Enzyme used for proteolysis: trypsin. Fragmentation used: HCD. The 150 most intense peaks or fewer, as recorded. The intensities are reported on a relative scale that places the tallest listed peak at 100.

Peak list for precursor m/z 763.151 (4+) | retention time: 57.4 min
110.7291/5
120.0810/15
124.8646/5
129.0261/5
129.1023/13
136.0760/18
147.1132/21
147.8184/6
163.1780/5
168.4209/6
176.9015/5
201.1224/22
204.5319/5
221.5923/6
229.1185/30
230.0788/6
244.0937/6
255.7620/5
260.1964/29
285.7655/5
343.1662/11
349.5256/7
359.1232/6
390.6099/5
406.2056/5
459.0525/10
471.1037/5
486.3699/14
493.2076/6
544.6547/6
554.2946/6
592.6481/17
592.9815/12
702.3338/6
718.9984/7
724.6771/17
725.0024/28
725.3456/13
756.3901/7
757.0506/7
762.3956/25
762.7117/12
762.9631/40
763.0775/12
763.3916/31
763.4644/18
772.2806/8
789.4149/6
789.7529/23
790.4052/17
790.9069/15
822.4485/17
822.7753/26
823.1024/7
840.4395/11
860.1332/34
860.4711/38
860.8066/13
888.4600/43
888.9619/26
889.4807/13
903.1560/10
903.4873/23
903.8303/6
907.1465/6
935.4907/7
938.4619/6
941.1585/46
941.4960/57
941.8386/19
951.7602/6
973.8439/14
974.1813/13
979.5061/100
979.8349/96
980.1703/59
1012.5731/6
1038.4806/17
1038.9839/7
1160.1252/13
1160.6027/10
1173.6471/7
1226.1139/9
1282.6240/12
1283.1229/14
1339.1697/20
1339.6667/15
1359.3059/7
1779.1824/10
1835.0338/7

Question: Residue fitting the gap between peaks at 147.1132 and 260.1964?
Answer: Gap: 113.0832 | Match: leucine or isoleucine (L/I) | Residue mass: 113.0841

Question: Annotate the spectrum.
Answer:
| m/z | ion |
|---|---|
| 147.1132 | y1 |
| 260.1964 | y2 |
| 486.3699 | y4 |
| 790.4052 | y14 2+ |
| 888.4600 | y16 2+ |
| 592.6481 | y16 3+ |
| 756.3901 | y20 3+ |
| 789.4149 | y21 3+ |
| 822.4485 | y22 3+ |
| 860.1332 | y23 3+ |
| 903.1560 | y24 3+ |
| 941.1585 | y25 3+ |
| 979.5061 | y26 3+ |
| 229.1185 | b2 |
| 343.1662 | b3 |
| 1173.6471 | b10 |
| 1282.6240 | b23 2+ |
| 1339.1697 | b24 2+ |
| 129.1023 | y1-H2O |
| 201.1224 | a2 |
| 230.0788 | int(DN) |
| 244.0937 | int(NE) |
| 359.1232 | int(DNE) |
| 120.0810 | imm. F |
| 136.0760 | imm. Y |
| 592.9815 | y16 3+ isotope |
| 790.9069 | y14 2+ isotope |
| 860.4711 | y23 3+ isotope |
| 860.8066 | y23 3+ 2nd isotope |
| 888.9619 | y16 2+ isotope |
| 903.4873 | y24 3+ isotope |
| 941.4960 | y25 3+ isotope |
| 941.8386 | y25 3+ 2nd isotope |
| 979.8349 | y26 3+ isotope |
| 980.1703 | y26 3+ 2nd isotope |
| 1283.1229 | b23 2+ isotope |
| 1339.6667 | b24 2+ isotope |

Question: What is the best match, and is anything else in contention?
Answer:
- IDNELVVRAYTPVSSDDDRGFVDLIIK (prob. 0.99)

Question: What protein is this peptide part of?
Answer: NADH-cytochrome b5 reductase 2 (CYB5R2, Q6BCY4), residues 60 to 86.

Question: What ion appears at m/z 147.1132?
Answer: m/z 147.1132 = y1; the last residue (K), charge 1+.